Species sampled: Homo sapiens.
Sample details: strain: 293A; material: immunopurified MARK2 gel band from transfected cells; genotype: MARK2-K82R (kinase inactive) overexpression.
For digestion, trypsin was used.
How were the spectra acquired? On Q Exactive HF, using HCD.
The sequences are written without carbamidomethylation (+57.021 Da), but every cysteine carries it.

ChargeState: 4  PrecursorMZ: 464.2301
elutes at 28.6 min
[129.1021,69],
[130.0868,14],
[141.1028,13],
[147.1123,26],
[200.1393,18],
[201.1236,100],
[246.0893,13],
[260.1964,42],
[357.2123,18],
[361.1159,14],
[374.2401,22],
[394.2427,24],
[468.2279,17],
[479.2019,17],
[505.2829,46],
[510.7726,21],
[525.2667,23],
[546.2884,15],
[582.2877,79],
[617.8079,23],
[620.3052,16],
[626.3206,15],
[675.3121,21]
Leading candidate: DLKAENLLLDADMNIK, carrying a calcium ion in place of two protons (+37.947 Da) at an undetermined site, probability 90%
Observed mass: 1852.891 Da
Interpreted peaks: 129.1021 (y_1-H2O) | 130.0868 (y_1-NH3) | 147.1123 (y_1) | 200.1393 (KA internal) | 201.1236 (a_2) | 246.0893 (MN internal) | 260.1964 (y_2) | 357.2123 (b_3) | 361.1159 (DMN internal) | 374.2401 (y_3) | 479.2019 (y_8²⁺) | 505.2829 (y_4) | 582.2877 (b_10²⁺) | 617.8079 (b_11²⁺) | 620.3052 (y_5) | 675.3121 (b_12²⁺)